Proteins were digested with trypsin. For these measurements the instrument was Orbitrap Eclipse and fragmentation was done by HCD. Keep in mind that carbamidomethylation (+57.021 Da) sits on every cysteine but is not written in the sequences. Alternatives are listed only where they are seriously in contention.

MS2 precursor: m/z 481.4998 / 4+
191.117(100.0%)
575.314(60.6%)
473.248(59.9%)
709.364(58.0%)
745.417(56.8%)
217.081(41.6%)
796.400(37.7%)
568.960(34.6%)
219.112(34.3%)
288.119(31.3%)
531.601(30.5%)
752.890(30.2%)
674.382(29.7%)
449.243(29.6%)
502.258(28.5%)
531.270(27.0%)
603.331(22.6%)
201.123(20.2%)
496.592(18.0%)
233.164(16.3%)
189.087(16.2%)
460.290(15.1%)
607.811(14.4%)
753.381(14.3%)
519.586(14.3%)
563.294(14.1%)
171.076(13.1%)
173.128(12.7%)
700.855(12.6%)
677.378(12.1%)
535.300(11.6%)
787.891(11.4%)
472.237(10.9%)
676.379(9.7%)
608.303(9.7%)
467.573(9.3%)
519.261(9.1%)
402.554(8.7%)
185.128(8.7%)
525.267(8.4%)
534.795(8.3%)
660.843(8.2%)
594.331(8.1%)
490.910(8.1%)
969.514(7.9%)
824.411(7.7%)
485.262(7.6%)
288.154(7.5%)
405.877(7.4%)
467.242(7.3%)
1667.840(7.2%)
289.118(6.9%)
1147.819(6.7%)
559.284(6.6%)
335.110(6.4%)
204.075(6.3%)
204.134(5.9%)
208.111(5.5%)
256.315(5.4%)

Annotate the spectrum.
204.134 (y2 +GK) | 969.514 (y9) | 485.262 (y9++) | 534.795 (y10++ +V) | 603.331 (y11++ +H) | 402.554 (y11+++) | 660.843 (y12++ +D) | 709.364 (y13++ +P) | 473.248 (y13+++) | 752.890 (y14++ +S) | 502.258 (y14+++) | 796.400 (y15++ +S) | 531.270 (y15+++) | 568.960 (y16+++ +L) | 219.112 (b2 +AF) | 700.855 (y13-NH3++) | 787.891 (y15-NH3++) | 191.117 (a2) | 173.128 (int LS-CO) | 201.123 (int LS) | 288.154 (int LSS) | 531.601 (y15+++ isotope)

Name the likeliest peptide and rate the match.
1. AFLSSPDHVNRPINGNGK (0.99)

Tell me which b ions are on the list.
b2.